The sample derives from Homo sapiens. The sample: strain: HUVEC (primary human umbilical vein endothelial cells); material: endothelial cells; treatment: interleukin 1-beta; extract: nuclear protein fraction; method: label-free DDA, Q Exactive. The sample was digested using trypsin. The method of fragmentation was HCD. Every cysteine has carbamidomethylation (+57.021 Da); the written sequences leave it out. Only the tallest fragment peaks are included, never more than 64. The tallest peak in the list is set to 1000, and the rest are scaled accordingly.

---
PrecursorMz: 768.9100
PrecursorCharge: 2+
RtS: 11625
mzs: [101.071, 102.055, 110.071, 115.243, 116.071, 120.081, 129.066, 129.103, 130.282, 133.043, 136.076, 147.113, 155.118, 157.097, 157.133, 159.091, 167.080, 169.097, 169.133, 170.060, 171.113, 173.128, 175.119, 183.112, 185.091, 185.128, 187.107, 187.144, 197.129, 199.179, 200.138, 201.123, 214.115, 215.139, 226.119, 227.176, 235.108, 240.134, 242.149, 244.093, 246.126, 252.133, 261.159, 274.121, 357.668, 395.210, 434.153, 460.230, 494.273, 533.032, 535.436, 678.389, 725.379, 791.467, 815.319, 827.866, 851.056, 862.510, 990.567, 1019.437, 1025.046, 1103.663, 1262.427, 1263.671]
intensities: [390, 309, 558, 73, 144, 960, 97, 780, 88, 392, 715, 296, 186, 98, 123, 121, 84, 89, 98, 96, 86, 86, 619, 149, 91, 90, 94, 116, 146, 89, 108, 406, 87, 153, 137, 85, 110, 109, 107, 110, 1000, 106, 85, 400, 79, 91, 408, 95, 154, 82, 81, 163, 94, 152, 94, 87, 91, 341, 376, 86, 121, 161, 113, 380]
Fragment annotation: 101.071: imm(Q) | 133.043: a1 | 136.076: imm(Y) | 175.119: y1 | 246.126: a2 | 274.121: b2 | 395.210: y3 | 434.153: b3 | 494.273: y4 | 678.389: y6 | 791.467: y7 | 862.510: y8 | 990.567: y9 | 1103.663: y10 | 1263.671: y11
Likeliest peptide: CLCLQALAIVYGR (fairly high, 90%)
Molecular formula: C67H113N19O18S2
Precursor error: +6.6 ppm
Matched intensity: 42%
Bond coverage: 9 of 12
Protein: DnaJ homolog subfamily C member 13 (DNAJC13, O75165)
Protein positions: 871-883
Protein's organism: Homo sapiens